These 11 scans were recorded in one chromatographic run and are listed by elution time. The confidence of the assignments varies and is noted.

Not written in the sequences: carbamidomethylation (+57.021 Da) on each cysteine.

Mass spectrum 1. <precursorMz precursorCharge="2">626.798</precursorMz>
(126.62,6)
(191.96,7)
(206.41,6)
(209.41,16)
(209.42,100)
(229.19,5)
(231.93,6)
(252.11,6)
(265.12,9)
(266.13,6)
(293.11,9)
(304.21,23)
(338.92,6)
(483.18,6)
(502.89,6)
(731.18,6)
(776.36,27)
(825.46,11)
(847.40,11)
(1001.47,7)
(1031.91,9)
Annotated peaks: 776.36: y7, 847.40: y8 +A, 293.11: b2 +EY, 265.12: a2
Candidates, best first:
  EYIAPSEQGMK (prob. 90%)
Calculated monoisotopic mass: 1251.5805 Da; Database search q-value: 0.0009

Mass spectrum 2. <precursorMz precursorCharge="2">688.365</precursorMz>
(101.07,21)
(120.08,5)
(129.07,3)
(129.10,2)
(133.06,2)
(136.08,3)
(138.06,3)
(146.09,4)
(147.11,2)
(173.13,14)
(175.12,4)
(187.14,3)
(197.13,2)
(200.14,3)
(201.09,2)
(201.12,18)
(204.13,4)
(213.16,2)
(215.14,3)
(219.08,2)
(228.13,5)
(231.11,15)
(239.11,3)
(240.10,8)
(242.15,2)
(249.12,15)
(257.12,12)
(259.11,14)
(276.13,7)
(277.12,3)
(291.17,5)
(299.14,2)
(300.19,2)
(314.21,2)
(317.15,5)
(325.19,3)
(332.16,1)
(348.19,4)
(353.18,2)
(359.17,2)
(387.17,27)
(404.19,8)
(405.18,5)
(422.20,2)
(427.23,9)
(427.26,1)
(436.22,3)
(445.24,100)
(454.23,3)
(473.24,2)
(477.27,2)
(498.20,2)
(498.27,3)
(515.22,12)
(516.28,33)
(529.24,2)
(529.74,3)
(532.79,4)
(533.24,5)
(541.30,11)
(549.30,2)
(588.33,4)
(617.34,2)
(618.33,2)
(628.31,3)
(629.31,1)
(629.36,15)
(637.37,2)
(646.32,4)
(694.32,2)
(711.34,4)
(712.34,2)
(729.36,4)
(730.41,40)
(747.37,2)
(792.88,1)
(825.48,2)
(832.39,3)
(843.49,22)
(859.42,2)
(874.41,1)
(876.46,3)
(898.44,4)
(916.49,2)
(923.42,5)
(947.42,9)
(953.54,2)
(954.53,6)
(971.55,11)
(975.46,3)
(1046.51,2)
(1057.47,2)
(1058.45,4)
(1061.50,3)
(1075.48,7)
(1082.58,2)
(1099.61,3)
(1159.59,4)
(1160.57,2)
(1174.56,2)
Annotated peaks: 147.11: y1 +K, 204.13: y2 +G, 291.17: y3 +S, 348.19: y4 +G, 445.24: y5 +P, 516.28: y6 +A, 629.36: y7 +L, 730.41: y8 +T, 843.49: y9 +L, 971.55: y10 +Q, 1099.61: y11 +Q, 277.12: b2 +EF, 405.18: b3 +Q, 533.24: b4 +Q, 646.32: b5 +L, 747.37: b6 +T, 129.10: y1-H2O, 427.23: y5-H2O, 498.27: y6-H2O, 825.48: y9-H2O, 953.54: y10-H2O, 954.53: y10-NH3, 477.27: y10-H2O²⁺, 1082.58: y11-NH3, 541.30: y11-H2O²⁺, 259.11: b2-H2O, 387.17: b3-H2O, 515.22: b4-H2O, 628.31: b5-H2O, 729.36: b6-H2O, 249.12: a2, 618.33: a5, 187.14: internal LT-CO, 197.13: internal LT-H2O, 215.14: internal LT, 242.15: internal QL, 257.12: internal QQ, 276.13: internal FQ, 299.14: internal PGSG, 404.19: internal FQQ, 101.07: Imm-Q, 120.08: Imm-F
Candidates, best first:
  EFQQLTLAPGSGK (prob. 99%)
Calculated monoisotopic mass: 1374.7143 Da; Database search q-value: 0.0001

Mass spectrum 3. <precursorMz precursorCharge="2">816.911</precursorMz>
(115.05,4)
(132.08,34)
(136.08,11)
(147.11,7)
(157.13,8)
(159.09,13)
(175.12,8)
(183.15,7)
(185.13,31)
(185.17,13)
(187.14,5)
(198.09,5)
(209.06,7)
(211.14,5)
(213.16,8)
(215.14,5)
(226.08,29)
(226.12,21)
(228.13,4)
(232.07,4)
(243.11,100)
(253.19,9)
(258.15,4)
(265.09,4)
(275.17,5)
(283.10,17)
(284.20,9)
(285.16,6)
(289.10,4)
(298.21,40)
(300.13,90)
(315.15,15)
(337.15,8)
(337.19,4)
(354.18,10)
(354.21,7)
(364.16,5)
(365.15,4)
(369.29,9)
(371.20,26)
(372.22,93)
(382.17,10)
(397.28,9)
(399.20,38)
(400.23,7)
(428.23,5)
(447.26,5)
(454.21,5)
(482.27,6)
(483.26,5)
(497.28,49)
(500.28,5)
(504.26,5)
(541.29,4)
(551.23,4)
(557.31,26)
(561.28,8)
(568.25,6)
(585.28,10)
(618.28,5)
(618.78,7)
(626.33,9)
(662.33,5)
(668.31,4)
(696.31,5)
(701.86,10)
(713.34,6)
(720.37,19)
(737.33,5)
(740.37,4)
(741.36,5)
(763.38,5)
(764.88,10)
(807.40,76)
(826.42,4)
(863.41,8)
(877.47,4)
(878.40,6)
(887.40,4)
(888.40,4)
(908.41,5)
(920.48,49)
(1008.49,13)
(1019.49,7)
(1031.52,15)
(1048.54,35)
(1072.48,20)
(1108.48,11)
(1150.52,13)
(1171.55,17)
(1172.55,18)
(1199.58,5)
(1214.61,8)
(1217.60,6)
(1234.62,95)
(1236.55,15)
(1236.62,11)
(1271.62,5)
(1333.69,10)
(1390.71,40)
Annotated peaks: 147.11: y1 +K, 275.17: y2 +Q, 372.22: y3 +P, 500.28: y4 +Q, 557.31: y5 +G, 720.37: y6 +Y, 807.40: y7 +S, 920.48: y8 +I, 1048.54: y9 +Q, 1234.62: y10 +W, 1333.69: y11 +V, 1390.71: y12 +G, 243.11: b2 +NQ, 300.13: b3 +G, 399.20: b4 +V, 585.28: b5 +W, 713.34: b6 +Q, 826.42: b7 +I, 258.15: y2-NH3, 354.21: y3-H2O, 482.27: y4-H2O, 483.26: y4-NH3, 1031.52: y9-NH3, 1217.60: y10-NH3, 226.08: b2-NH3, 283.10: b3-NH3, 382.17: b4-NH3, 568.25: b5-NH3, 696.31: b6-NH3, 371.20: a4, 226.12: internal QP, 285.16: internal QGV, 315.15: internal WQ, 354.18: internal QPQ, 428.23: internal WQI, 136.08: Imm-Y, 159.09: Imm-W
Candidates, best first:
  NQGVWQISYGQPQK (prob. 99%)
Calculated monoisotopic mass: 1631.8056 Da; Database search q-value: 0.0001

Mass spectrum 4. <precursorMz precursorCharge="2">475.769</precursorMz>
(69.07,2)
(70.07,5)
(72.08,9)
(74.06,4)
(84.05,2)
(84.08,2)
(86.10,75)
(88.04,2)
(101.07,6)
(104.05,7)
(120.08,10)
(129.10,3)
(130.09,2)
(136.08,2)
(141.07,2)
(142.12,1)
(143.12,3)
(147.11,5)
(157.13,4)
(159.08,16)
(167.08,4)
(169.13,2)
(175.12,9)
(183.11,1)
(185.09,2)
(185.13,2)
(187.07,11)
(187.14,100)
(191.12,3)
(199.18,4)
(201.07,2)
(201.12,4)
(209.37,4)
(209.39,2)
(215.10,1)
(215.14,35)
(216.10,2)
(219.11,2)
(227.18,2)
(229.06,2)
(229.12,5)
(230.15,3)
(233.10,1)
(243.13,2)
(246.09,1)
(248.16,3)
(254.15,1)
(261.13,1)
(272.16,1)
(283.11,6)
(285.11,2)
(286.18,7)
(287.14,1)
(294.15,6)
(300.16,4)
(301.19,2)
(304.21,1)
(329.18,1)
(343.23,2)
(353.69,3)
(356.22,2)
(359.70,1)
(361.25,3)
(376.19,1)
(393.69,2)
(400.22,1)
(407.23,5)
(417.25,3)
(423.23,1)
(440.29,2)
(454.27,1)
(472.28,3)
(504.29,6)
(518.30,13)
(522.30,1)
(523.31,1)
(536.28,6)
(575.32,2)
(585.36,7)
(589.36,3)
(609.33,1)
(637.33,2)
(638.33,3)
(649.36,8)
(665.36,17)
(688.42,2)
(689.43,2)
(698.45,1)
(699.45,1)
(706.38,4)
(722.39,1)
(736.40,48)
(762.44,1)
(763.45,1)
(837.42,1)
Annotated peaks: 175.12: y1 +R, 417.25: y3 +LE, 518.30: y4 +T, 665.36: y5 +F, 736.40: y6 +A, 215.14: b2 +TL, 286.18: b3 +A, 287.14: y2-NH3, 400.22: y3-NH3, 359.70: y6-H2O²⁺, 74.06: a1, 187.14: a2, 157.13: internal LA-CO, 185.13: internal LA, 191.12: internal AF-CO, 219.11: internal AF, 243.13: internal LE, 84.05: Imm-E-H2O, 86.10: Imm-L/I, 120.08: Imm-F
Candidates, best first:
  TLAFTLER (prob. 99%)
Calculated monoisotopic mass: 949.5233 Da; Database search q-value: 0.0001
Likely co-fragmented peptide: DAILELM(ox)K, 2+, precursor 474.76. Ions: 147.11: y1, 187.07: b2, 294.15: y2, 300.16: b3, 407.23: y3, 536.28: y4, 649.36: y5, 762.44: y6

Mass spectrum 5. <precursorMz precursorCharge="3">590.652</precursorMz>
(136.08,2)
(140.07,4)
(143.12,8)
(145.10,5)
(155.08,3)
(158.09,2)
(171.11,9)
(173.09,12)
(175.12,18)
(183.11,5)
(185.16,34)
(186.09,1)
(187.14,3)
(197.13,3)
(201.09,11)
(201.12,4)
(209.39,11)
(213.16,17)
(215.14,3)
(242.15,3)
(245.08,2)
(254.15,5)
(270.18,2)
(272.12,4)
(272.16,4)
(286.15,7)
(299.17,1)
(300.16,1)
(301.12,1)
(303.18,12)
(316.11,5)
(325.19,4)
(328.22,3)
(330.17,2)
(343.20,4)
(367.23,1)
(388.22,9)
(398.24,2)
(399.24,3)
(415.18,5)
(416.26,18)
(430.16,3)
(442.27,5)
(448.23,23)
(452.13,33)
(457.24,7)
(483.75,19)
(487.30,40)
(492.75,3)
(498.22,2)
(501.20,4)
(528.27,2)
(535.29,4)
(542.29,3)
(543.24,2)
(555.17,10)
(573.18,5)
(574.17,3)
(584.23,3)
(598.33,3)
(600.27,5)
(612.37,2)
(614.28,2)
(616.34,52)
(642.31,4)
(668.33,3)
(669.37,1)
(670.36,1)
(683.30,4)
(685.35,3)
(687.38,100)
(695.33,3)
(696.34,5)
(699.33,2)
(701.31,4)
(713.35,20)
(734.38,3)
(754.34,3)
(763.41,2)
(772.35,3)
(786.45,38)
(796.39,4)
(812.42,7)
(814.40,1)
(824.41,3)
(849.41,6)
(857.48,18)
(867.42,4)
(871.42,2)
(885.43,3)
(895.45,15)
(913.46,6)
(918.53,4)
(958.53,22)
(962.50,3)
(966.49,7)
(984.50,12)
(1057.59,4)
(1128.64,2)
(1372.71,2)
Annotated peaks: 175.12: y1 +R, 303.18: y2 +Q, 416.26: y3 +I, 487.30: y4 +A, 616.34: y5 +E, 687.38: y6 +A, 786.45: y7 +V, 857.48: y8 +A, 958.53: y9 +T, 1057.59: y10 +V, 1128.64: y11 +A, 1372.71: y13 +DE, 213.16: b2 +VI, 270.18: b3 +G, 398.24: b4 +Q, 642.31: b6 +DE, 713.35: b7 +A, 812.42: b8 +V, 913.46: b9 +T, 984.50: b10 +A, 158.09: y1-NH3, 286.15: y2-NH3, 399.24: y3-NH3, 598.33: y5-H2O, 669.37: y6-H2O, 695.33: b7-H2O, 895.45: b9-H2O, 966.49: b10-H2O, 185.16: a2, 685.35: a7, 143.12: internal IG-CO, 145.10: internal TA-CO, 155.08: internal TA-H2O, 171.11: internal IG, 173.09: internal TA, 183.11: internal VT-H2O, 186.09: internal GQ, 201.09: internal EA, 201.12: internal VT, 242.15: internal IQ, 245.08: internal DE, 254.15: internal AVT-H2O, 272.12: internal AEA, 272.16: internal AVT, 299.17: internal IGQ, 300.16: internal EAV, 301.12: internal GQD, 316.11: internal DEA, 415.18: internal DEAV, 430.16: internal GQDE
Candidates, best first:
  VIGQDEAVTAVAEAIQR (prob. 99%)
Calculated monoisotopic mass: 1768.9319 Da; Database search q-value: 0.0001
Likely co-fragmented peptide: ITQVIGPVIDAQFPSGK, 3+, precursor 590.66. Ions: 215.14: b2, 343.20: b3, 388.22: y4, 442.27: b4, 535.29: y5, 612.37: b6, 734.38: y7, 849.41: y8, 962.50: y9

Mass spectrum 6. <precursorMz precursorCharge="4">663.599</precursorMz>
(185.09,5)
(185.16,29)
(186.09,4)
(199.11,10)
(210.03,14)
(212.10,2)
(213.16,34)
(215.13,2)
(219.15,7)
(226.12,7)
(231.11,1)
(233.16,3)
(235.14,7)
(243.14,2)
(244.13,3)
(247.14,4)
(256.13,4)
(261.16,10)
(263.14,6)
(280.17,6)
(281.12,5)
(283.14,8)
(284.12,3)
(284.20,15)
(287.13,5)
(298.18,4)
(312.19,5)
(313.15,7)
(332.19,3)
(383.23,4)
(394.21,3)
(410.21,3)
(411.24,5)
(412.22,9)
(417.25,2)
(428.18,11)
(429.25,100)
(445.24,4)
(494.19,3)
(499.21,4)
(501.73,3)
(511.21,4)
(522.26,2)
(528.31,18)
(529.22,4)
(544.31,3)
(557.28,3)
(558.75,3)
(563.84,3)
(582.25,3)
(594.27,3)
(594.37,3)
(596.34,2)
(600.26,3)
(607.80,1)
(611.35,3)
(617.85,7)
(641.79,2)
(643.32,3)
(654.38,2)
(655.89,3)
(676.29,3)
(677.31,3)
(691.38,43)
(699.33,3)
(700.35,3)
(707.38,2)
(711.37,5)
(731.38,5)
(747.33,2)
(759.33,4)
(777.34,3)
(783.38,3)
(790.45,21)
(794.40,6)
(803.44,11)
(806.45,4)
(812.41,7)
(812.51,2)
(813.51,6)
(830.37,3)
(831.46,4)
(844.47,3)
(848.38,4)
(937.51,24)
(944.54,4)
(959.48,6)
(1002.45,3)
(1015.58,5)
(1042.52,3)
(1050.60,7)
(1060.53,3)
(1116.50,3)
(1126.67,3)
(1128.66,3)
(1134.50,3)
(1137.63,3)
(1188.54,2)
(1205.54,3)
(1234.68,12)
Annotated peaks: 261.16: y2 +NK, 332.19: y3 +A, 429.25: y4 +P, 215.13: y4²⁺, 528.31: y5 +V, 691.38: y6 +Y, 790.45: y7 +V, 937.51: y8 +F, 1050.60: y9 +L, 1137.63: y10 +S, 1234.68: y11 +P, 617.85: y11²⁺, 213.16: b2 +IV, 284.20: b3 +A, 596.34: b6 +PSQ, 711.37: b7 +D, 812.41: b8 +T, 959.48: b9 +F, 1060.53: b10 +T, 243.14: y2-H2O, 244.13: y2-NH3, 411.24: y4-H2O, 412.22: y4-NH3, 794.40: b8-H2O, 1042.52: b10-H2O, 185.16: a2, 185.09: internal PS, 186.09: internal AN, 212.10: internal NP, 219.15: internal FV-CO, 235.14: internal VY-CO, 247.14: internal FV, 256.13: internal APS, 263.14: internal VY, 280.17: internal PSL-H2O, 283.14: internal ANP, 287.13: internal TAN, 298.18: internal PSL, 313.15: internal PSQ, 410.21: internal FVY, 428.18: internal PSQD, 445.24: internal PSLF, 529.22: internal PSQDT, 544.31: internal PSLFV, 676.29: internal PSQDTF
Candidates, best first:
  IVAPSQDTFTATANPSLFVYVPANK (prob. 99%)
Calculated monoisotopic mass: 2650.3643 Da; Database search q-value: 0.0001

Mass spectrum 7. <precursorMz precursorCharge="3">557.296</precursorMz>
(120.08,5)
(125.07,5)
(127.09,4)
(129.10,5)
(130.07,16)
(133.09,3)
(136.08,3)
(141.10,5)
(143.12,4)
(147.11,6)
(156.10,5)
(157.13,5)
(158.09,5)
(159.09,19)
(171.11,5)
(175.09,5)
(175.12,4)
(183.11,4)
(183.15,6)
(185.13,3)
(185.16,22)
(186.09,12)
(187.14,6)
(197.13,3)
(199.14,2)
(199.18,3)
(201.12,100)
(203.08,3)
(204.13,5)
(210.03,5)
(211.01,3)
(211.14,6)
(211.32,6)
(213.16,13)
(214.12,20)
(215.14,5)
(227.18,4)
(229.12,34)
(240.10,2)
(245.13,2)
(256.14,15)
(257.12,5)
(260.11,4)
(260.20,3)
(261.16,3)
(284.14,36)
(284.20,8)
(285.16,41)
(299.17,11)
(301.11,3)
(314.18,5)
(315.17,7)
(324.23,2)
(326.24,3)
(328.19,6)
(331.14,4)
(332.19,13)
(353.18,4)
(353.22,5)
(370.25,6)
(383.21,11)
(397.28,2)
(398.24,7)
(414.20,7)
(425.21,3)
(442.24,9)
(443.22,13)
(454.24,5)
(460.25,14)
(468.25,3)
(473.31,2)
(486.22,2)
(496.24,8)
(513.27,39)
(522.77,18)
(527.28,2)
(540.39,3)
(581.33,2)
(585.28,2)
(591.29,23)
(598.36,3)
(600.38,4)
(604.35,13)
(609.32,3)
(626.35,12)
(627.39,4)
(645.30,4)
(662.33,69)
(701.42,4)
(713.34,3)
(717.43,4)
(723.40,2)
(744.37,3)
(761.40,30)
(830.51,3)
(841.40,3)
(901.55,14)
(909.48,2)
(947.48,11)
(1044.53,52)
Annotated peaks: 147.11: y1 +K, 204.13: y2 +G, 332.19: y3 +Q, 460.25: y4 +Q, 591.29: y5 +M, 662.33: y6 +A, 761.40: y7 +V, 947.48: y8 +W, 1044.53: y9 +P, 522.77: y9²⁺, 229.12: b2 +DI, 328.19: b3 +V, 513.27: b5 +NA, 626.35: b6 +I, 723.40: b7 +P, 909.48: b8 +W, 129.10: y1-H2O, 314.18: y3-H2O, 315.17: y3-NH3, 443.22: y4-NH3, 645.30: y6-NH3, 744.37: y7-NH3, 496.24: b5-NH3, 609.32: b6-NH3, 201.12: a2, 598.36: a6, 143.12: internal VA-CO, 157.13: internal AI-CO, 158.09: internal NA-CO, 171.11: internal VA, 175.09: internal AM-CO, 183.15: internal IP-CO, 185.13: internal AI, 185.16: internal IV-CO, 186.09: internal NA, 203.08: internal AM, 211.14: internal IP, 213.16: internal IV, 214.12: internal VN, 256.14: internal PW-CO, 257.12: internal QQ, 260.11: internal MQ, 284.14: internal PW, 285.16: internal VNA, 299.17: internal NAI, 331.14: internal AMQ, 383.21: internal PWV, 398.24: internal IVNA, 454.24: internal PWVA, 585.28: internal PWVAM, 713.34: internal PWVAMQ, 159.09: Imm-W
Candidates, best first:
  DIVNAIPWVAMQQGK (prob. 99%)
Calculated monoisotopic mass: 1668.8658 Da; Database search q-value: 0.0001

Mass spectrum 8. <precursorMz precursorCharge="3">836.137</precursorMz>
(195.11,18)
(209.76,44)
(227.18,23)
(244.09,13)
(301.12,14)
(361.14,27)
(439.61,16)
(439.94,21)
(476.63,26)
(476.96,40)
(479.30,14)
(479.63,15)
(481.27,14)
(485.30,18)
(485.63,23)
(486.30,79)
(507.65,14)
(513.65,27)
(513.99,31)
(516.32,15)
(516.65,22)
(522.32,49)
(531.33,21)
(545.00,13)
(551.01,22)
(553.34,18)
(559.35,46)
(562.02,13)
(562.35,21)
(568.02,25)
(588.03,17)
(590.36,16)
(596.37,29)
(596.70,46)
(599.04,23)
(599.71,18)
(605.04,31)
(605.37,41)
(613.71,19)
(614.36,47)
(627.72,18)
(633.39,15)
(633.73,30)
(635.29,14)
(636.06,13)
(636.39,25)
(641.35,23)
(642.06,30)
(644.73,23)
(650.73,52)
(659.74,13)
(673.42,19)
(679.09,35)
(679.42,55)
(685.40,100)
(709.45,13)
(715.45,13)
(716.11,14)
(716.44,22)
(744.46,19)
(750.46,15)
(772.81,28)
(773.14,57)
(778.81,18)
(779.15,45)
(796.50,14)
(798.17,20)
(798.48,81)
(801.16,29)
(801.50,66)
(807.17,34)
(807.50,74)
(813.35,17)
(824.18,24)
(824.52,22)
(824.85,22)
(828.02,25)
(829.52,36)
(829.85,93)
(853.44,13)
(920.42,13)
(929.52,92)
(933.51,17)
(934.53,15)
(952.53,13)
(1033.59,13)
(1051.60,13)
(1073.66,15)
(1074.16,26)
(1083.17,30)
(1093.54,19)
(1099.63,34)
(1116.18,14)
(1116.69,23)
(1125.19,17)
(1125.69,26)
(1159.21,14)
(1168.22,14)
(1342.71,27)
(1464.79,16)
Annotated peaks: 486.30: y4, 614.36: y5 +Q, 685.40: y6 +A, 798.48: y7 +I, 929.52: y8 +M, 1099.63: y10 +GL, 1342.71: y13 +GGE, 227.18: b2 +LL, 641.35: b6, 952.53: b9 +PLT, 1051.60: b10 +V, 1464.79: b15, 934.53: b9-H2O, 1033.59: b10-H2O, 244.09: internal GGE, 301.12: internal GGEG
Candidates, best first:
  LLVEGEPLTVLGGEGLMIAQPITR (prob. 99%)
Calculated monoisotopic mass: 2505.3876 Da; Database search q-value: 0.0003

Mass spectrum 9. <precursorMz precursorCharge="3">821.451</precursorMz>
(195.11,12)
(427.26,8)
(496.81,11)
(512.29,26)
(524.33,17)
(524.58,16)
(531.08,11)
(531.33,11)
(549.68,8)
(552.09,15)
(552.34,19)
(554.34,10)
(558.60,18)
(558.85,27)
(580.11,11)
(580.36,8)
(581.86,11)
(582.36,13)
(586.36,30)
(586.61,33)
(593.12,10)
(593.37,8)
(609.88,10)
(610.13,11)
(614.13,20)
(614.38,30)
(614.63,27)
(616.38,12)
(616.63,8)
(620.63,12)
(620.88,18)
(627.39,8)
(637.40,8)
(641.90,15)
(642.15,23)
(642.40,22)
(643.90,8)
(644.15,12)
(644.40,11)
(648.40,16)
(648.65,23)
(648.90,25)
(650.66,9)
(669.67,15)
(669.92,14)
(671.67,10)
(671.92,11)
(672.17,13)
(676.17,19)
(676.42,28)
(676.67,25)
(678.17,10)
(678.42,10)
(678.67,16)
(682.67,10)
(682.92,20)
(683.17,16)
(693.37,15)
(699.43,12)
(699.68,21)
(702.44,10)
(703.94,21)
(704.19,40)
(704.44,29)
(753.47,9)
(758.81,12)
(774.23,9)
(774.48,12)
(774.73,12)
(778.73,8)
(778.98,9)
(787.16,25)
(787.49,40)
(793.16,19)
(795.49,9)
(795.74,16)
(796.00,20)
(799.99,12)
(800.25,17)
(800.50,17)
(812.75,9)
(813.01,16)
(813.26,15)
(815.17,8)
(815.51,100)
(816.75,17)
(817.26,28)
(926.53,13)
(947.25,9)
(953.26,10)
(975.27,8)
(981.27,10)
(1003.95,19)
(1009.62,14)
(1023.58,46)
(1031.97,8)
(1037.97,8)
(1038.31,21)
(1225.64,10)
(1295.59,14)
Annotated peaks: 926.53: y8, 1023.58: y9 +P, 512.29: y9²⁺, 1225.64: y11 +SD, 427.26: b4, 637.40: b6 +LP
Candidates, best first:
  LLAELPVSDLSVSDPPIEEIIGR (prob. 60%)

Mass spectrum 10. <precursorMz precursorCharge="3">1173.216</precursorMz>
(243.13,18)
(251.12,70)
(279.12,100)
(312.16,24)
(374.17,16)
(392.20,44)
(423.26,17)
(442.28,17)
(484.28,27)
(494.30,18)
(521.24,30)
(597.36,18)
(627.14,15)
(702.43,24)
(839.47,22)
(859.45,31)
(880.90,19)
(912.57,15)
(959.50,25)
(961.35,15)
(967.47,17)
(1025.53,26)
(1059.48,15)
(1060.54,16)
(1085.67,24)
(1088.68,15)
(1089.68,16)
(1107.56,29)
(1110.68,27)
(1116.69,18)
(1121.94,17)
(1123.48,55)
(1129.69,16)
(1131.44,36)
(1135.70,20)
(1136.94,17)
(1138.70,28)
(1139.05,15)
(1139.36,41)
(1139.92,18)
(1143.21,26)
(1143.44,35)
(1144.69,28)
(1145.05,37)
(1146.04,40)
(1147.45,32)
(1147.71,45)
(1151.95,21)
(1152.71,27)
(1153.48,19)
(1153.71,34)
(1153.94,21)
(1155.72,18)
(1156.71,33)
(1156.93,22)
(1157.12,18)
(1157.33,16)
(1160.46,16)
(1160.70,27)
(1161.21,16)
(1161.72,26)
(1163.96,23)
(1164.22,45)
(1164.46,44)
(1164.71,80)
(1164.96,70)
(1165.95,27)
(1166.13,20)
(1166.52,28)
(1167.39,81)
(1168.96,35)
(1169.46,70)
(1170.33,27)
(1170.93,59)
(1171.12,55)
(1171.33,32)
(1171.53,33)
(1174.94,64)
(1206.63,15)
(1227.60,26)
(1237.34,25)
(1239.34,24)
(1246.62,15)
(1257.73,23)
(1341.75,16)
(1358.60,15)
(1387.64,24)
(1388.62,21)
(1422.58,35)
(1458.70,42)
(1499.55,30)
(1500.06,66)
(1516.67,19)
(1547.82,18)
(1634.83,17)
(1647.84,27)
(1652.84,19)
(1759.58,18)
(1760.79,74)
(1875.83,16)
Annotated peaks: 1123.48: y9, 1422.58: y12 +PSD, 484.28: b5, 597.36: b6 +L, 1059.48: y9-CH4SO, 1358.60: y12-CH4SO
Candidates, best first:
  ALADLLPEIEVVANDPFNSSPSDPEMM(ox)SEEVR (prob. 30%)
  ALADLLPEIEVVANDPFNSSPSDPEM(ox)MSEEVR (prob. 30%)
Localization is not certain.

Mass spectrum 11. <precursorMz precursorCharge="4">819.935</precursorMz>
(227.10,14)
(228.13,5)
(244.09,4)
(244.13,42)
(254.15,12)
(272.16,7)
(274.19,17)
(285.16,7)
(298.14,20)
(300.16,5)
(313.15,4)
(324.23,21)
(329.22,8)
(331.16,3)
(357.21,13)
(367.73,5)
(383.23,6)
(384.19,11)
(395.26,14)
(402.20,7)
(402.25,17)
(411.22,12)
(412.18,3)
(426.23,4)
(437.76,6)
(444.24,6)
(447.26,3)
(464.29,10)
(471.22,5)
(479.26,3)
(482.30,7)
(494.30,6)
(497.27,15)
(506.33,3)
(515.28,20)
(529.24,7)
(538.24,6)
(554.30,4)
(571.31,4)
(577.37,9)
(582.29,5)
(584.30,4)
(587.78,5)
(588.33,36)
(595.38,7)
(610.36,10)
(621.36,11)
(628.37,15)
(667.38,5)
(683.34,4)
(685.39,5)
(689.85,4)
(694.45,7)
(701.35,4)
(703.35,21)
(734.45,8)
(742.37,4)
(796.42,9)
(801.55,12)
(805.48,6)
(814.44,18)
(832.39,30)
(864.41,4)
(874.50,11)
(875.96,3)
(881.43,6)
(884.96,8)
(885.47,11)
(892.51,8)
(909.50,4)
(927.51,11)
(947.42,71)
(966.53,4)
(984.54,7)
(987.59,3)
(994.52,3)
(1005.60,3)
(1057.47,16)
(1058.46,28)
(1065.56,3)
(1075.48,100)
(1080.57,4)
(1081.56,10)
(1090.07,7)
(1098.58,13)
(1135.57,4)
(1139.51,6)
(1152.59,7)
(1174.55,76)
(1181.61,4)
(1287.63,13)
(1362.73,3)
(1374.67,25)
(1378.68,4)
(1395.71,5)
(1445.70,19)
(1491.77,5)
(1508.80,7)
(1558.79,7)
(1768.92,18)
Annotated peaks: 274.19: y2 +VR, 402.25: y3 +Q, 588.33: y4 +W, 703.35: y5 +D, 832.39: y6 +E, 947.42: y7 +D, 1075.48: y8 +Q, 538.24: y8²⁺, 1174.55: y9 +V, 587.78: y9²⁺, 1287.63: y10 +L, 1374.67: y11 +S, 1445.70: y12 +A, 1558.79: y13 +L, 1768.92: y15 +PL, 884.96: y15²⁺, 1090.07: y19²⁺, 244.13: b3 +TAA, 357.21: b4 +I, 444.24: b5 +S, 515.28: b6 +A, 628.37: b7 +L, 685.39: b8 +G, 814.44: b9 +E, 927.51: b10 +L, 984.54: b11 +G, 1098.58: b12 +N, 1395.71: b15 +PEA, 1508.80: b16 +L, 1057.47: y8-H2O, 1058.46: y8-NH3, 529.24: y8-H2O²⁺, 875.96: y15-H2O²⁺, 426.23: b5-H2O, 497.27: b6-H2O, 610.36: b7-H2O, 667.38: b8-H2O, 796.42: b9-H2O, 909.50: b10-H2O, 966.53: b11-H2O, 1080.57: b12-H2O, 1081.56: b12-NH3, 1378.68: b15-NH3, 1491.77: b16-NH3, 329.22: a4, 227.10: internal PE, 228.13: internal VQ, 244.09: internal QD, 254.15: internal AIS-H2O, 272.16: internal AIS, 285.16: internal LGN, 298.14: internal PEA, 300.16: internal LGE, 324.23: internal LPL, 395.26: internal ALPL, 411.22: internal PEAL, 412.18: internal NPEA, 482.30: internal PLLAS, 595.38: internal PLLASL, 621.36: internal PEALPL, 885.47: y15²⁺+i
Candidates, best first:
  TAAISALGELGNPEALPLLASLVQDEDWQVR (prob. 99%)
Calculated monoisotopic mass: 3275.7038 Da; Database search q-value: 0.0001

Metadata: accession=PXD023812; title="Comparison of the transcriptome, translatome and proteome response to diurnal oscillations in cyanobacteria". Biological source: Synechocystis sp. PCC 6803 substr. GT-I. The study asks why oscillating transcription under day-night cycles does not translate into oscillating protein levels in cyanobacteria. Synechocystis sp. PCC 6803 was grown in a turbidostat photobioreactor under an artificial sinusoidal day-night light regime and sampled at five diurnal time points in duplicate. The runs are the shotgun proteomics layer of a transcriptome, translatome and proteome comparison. Sample details: strain: PCC 6803 substrain GT-I; material: cells; medium: BG-11; setting: turbidostat photobioreactor, artificial day-night light regime, 7% CO2. The protease here was trypsin. Peptides were fragmented with HCD and the spectra were recorded on Q Exactive HF.